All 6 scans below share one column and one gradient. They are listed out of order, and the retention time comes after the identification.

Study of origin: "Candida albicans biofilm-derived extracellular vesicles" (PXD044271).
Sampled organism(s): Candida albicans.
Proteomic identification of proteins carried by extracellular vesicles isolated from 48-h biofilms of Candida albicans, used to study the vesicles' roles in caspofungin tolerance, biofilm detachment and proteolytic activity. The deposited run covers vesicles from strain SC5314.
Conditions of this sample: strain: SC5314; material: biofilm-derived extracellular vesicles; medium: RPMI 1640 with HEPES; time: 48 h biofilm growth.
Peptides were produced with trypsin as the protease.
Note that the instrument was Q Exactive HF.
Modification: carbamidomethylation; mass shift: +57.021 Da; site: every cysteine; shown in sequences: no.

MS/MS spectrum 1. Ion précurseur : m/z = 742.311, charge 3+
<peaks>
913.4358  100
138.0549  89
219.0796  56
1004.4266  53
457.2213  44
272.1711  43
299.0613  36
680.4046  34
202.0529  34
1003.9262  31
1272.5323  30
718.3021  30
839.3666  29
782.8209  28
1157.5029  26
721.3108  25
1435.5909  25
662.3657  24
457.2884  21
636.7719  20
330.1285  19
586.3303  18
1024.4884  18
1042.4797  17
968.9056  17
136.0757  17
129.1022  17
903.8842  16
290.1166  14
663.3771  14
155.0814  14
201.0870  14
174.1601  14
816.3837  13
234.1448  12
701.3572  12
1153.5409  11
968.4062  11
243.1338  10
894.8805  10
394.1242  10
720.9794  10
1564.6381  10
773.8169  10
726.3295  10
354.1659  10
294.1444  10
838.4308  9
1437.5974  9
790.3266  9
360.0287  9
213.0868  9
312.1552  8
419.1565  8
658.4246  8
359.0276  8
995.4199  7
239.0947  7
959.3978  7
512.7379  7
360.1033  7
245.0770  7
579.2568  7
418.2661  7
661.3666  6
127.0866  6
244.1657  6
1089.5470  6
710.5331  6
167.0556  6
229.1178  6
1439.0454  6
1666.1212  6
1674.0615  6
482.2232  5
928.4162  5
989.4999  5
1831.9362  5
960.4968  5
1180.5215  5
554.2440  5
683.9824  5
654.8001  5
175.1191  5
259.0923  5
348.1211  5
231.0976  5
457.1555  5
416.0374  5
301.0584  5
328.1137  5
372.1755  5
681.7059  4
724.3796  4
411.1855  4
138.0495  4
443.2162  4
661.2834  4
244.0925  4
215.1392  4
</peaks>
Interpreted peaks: 913.4358 is y8; 219.0796 is b2; 1004.4266 is b9-64; 457.2213 is y8^2+; 272.1711 is y2; 1003.9262 is y17^2+; 1272.5323 is y11; 718.3021 is y12^2+; 839.3666 is y14^2+; 782.8209 is y13^2+; 1157.5029 is y10; 721.3108 is prec-64^3+ iso1; 1435.5909 is y12; 457.2884 is y4; 636.7719 is y11^2+; 330.1285 is int. AEE; 586.3303 is y5; 1042.4797 is y9; 968.9056 is y16^2+ iso1; 136.0757 is Imm-Y; 903.8842 is y15^2+; 290.1166 is b3; 155.0814 is b2-64; 201.0870 is int. AE; 816.3837 is y7; 701.3572 is y6; 968.4062 is y16^2+; 243.1338 is int. EL; 894.8805 is y15-18^2+; 394.1242 is int. YDD; 720.9794 is prec-64^3+; 1564.6381 is y13; 773.8169 is y13-18^2+; 726.3295 is b7-64; 354.1659 is int. EEL-18; 790.3266 is b7; 213.0868 is int. PD; 419.1565 is b4; 995.4199 is y17-17^2+; 959.3978 is y16-18^2+; 512.7379 is y9-18^2+; 360.1033 is int. DDE; 245.0770 is int. DE; 579.2568 is y10^2+; 175.1191 is y1; 259.0923 is int. EE; 348.1211 is int. M(ox)AE; 231.0976 is int. EE-28; 457.1555 is int. DDEP; 328.1137 is int. PDD; 372.1755 is int. EEL; 443.2162 is int. AEEL; 661.2834 is b6; 215.1392 is int. EL-28
Call: AM(ox)AEELEYDDEPDDEGKPR
Confidence: secure, 99%
Lower-ranked matches: n/a
RT (min): 40.0

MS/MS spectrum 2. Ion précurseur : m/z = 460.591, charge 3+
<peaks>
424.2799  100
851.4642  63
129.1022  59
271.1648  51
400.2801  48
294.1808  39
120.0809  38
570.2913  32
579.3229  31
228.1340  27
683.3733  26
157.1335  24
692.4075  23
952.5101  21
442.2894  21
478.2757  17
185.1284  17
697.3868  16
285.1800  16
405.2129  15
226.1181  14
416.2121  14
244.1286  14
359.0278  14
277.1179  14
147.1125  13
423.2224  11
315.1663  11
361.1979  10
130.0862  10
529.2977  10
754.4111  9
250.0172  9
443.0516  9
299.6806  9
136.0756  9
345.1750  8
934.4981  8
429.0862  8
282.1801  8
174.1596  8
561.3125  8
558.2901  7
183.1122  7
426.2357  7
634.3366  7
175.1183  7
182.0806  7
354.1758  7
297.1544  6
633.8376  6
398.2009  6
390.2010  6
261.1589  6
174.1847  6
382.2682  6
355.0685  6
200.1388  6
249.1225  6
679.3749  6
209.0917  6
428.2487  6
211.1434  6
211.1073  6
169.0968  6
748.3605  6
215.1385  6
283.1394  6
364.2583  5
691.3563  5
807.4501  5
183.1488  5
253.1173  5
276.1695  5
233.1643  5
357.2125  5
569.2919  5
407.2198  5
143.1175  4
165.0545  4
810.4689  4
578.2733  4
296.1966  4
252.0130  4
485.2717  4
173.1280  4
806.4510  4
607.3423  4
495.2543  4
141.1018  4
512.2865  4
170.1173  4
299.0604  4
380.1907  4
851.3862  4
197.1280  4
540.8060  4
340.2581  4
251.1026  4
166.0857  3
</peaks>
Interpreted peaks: 851.4642 is y7; 129.1022 is y1-18; 294.1808 is y2; 120.0809 is Imm-F; 570.2913 is y4; 683.3733 is y5; 157.1335 is a2; 952.5101 is y8; 185.1284 is b2; 697.3868 is b7; 405.2129 is y3-18; 416.2121 is int. ADKT; 147.1125 is y1; 423.2224 is y3; 315.1663 is int. ADK; 130.0862 is y1-17; 529.2977 is b5; 754.4111 is y6; 345.1750 is int. DKT; 934.4981 is y8-18; 282.1801 is int. PAL; 558.2901 is int. PALFE; 426.2357 is y7^2+; 634.3366 is y11^2+ iso1; 633.8376 is y11^2+; 390.2010 is int. LFE; 679.3749 is b7-18; 428.2487 is b4; 276.1695 is y2-18; 810.4689 is b8; 540.8060 is y9^2+
Call: LADKTPALFEFK
Confidence: secure, 99%
Lower-ranked matches: n/a
RT (min): 54.2

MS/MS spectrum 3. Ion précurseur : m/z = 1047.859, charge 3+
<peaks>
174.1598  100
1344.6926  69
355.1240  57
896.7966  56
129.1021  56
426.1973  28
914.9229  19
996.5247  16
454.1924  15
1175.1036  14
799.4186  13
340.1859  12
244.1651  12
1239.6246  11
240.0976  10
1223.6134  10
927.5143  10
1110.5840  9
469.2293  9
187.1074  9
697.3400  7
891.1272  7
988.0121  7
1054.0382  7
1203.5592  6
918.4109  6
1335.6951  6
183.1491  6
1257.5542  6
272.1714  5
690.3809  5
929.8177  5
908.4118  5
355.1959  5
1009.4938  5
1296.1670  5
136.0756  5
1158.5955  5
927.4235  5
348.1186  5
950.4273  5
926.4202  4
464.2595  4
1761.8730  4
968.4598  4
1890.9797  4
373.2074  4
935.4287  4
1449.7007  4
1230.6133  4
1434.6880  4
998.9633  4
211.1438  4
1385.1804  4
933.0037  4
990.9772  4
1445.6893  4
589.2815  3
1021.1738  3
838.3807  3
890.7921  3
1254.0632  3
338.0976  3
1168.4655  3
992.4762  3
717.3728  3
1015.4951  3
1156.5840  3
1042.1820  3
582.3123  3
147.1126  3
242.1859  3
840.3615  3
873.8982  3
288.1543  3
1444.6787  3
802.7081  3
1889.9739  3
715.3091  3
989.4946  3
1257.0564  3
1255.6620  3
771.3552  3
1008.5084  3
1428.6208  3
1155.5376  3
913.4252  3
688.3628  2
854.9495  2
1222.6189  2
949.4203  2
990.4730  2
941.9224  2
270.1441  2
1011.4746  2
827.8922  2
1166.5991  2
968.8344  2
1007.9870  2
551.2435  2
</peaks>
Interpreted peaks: 1344.6926 is y23^2+; 355.1240 is b3; 129.1021 is y1-18; 426.1973 is a4; 996.5247 is y17^2+; 454.1924 is b4; 1175.1036 is y20^2+; 799.4186 is y7; 340.1859 is int. PLE; 244.1651 is y2; 1239.6246 is y21^2+; 240.0976 is b2; 927.5143 is y8; 1110.5840 is y19^2+; 469.2293 is int. PLEE; 187.1074 is y3^2+; 697.3400 is int. PLEELD; 988.0121 is y17-17^2+; 1054.0382 is y18^2+; 1335.6951 is y23-18^2+; 929.8177 is y24^3+; 355.1959 is y3-18; 1296.1670 is y22^2+; 464.2595 is y8^2+; 373.2074 is y3; 1449.7007 is b25^2+; 1230.6133 is y21-18^2+; 1434.6880 is b12; 1385.1804 is b24^2+; 589.2815 is y5; 338.0976 is b3-17; 1156.5840 is y10; 1042.1820 is prec-17^3+; 582.3123 is int. PLEEL; 147.1126 is y1; 1166.5991 is y20-17^2+; 551.2435 is b5
Call: (pyro)-QQDVPLEELDQRPQINVNDKPITDEPK
Confidence: secure, 99%
Lower-ranked matches: n/a
RT (min): 61.5

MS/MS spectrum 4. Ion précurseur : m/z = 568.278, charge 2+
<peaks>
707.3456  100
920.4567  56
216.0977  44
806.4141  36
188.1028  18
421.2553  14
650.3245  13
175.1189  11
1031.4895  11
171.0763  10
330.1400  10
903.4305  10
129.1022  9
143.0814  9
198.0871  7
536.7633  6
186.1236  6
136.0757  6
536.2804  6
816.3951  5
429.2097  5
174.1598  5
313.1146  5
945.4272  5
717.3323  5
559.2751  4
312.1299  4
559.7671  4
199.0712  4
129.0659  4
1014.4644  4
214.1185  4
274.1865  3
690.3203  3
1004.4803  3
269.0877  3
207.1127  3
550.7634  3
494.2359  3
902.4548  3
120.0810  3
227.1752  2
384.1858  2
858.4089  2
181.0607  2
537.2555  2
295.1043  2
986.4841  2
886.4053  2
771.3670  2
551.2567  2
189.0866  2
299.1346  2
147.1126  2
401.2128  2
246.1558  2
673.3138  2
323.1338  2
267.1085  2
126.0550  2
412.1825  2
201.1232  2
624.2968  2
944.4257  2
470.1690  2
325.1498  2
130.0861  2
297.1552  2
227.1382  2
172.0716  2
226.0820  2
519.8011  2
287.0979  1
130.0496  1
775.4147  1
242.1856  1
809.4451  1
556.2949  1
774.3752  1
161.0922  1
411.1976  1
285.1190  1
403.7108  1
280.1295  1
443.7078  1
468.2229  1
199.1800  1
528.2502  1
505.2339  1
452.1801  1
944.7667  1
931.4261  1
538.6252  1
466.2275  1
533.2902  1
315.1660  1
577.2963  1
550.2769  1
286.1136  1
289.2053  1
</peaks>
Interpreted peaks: 707.3456 is y6; 920.4567 is y8; 216.0977 is b2; 806.4141 is y7; 188.1028 is a2; 421.2553 is y3; 650.3245 is y5; 175.1189 is y1; 330.1400 is b3; 903.4305 is y8-17; 198.0871 is b2-18; 186.1236 is int. NV-28; 536.2804 is y4; 429.2097 is b4; 313.1146 is b3-17; 559.2751 is prec-18^2+; 312.1299 is b3-18; 559.7671 is prec-17^2+; 199.0712 is b2-17; 214.1185 is int. NV; 274.1865 is y2; 690.3203 is y6-17; 1004.4803 is y9-17; 902.4548 is y8-18; 120.0810 is Imm-F; 401.2128 is a4; 412.1825 is b4-17; 297.1552 is int. TNV-18; 172.0716 is int. GN; 287.0979 is int. GND; 411.1976 is b4-18; 403.7108 is y7^2+; 468.2229 is b5-18; 315.1660 is int. TNV
Call: NTNVGNDFVR
Confidence: secure, 99%
Lower-ranked matches: n/a
RT (min): 38.7

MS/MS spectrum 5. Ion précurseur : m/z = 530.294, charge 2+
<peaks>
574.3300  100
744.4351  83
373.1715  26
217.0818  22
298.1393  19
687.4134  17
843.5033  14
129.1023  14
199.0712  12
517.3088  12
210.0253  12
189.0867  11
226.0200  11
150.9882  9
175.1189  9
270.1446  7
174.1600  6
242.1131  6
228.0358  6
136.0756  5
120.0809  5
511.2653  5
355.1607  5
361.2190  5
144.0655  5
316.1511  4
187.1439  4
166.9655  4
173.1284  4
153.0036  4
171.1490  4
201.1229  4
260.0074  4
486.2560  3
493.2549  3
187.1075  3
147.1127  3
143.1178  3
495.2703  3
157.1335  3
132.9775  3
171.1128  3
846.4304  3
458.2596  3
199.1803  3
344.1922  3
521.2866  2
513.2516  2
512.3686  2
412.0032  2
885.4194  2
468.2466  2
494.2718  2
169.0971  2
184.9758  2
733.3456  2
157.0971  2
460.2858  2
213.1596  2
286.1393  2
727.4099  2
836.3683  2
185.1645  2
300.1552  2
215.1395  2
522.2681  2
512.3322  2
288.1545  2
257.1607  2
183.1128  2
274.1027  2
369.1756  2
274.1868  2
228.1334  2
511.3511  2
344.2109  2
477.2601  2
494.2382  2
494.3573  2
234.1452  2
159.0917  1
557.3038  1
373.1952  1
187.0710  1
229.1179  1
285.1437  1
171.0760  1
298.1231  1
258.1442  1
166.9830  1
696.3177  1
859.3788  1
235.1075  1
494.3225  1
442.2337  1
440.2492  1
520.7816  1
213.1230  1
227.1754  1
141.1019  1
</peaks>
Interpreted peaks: 574.3300 is y6; 744.4351 is y8; 373.1715 is b4; 217.0818 is b2; 298.1393 is b3-18; 687.4134 is y7; 843.5033 is y9; 129.1023 is int. VG-28; 199.0712 is b2-18; 517.3088 is y5; 189.0867 is a2; 175.1189 is y1; 355.1607 is b4-18; 361.2190 is y3; 316.1511 is b3; 173.1284 is int. TV-28; 201.1229 is int. TV; 486.2560 is b5; 187.1075 is int. VS; 143.1178 is int. GI-28; 171.1128 is int. GI; 458.2596 is a5; 344.1922 is y3-17; 521.2866 is prec-18^2+; 468.2466 is b5-18; 169.0971 is int. VS-18; 157.0971 is int. VG; 460.2858 is y4; 727.4099 is y8-17; 288.1545 is a3; 257.1607 is y2-17; 183.1128 is int. TV-18; 274.1868 is y2; 228.1334 is int. GIG; 344.2109 is y7^2+; 557.3038 is y6-17; 258.1442 is int. TVG
Call: DTVGIGGVSVR
Confidence: secure, 99%
Lower-ranked matches: n/a
RT (min): 51.2

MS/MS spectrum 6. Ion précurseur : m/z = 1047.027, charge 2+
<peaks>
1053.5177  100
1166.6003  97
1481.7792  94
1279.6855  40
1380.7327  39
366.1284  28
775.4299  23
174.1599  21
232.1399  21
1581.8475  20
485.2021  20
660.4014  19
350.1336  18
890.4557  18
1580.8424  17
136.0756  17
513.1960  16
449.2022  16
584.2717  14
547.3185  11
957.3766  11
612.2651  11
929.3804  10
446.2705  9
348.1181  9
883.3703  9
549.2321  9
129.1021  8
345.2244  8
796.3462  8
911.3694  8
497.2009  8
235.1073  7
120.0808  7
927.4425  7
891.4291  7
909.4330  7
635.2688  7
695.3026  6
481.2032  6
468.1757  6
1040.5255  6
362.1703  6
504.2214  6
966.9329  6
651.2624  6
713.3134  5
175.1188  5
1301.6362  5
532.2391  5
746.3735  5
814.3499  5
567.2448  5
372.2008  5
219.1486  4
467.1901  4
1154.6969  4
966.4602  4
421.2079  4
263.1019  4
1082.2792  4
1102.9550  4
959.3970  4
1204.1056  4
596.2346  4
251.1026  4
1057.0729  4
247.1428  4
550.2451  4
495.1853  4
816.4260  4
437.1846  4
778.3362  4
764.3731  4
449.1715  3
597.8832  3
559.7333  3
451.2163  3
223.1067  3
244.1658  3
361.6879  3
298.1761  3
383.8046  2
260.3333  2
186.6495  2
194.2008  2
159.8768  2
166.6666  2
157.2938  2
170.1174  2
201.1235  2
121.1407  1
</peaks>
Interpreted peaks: 1053.5177 is y9; 1166.6003 is y10; 1481.7792 is y13; 1279.6855 is y11; 1380.7327 is y12; 366.1284 is b3; 775.4299 is y7; 232.1399 is y2; 1581.8475 is y14 iso1; 485.2021 is a4; 660.4014 is y6; 350.1336 is int. SDF; 890.4557 is y8; 1580.8424 is y14; 136.0756 is Imm-Y; 513.1960 is b4; 449.2022 is int. SDFV; 584.2717 is a5; 547.3185 is y5; 612.2651 is b5; 446.2705 is y4; 348.1181 is b3-18; 345.2244 is y3; 796.3462 is b7-18; 235.1073 is int. DF-28; 120.0808 is Imm-F; 927.4425 is b8; 909.4330 is b8-18; 695.3026 is b6-18; 1040.5255 is b9; 362.1703 is int. DFV; 713.3134 is b6; 175.1188 is y1; 219.1486 is int. FV-28; 263.1019 is int. DF; 251.1026 is b2; 247.1428 is int. FV; 495.1853 is b4-18; 223.1067 is a2; 201.1235 is int. VT
Call: YSDFVTTLIYDDITTIGR
Confidence: secure, 99%
Lower-ranked matches: n/a
RT (min): 90.5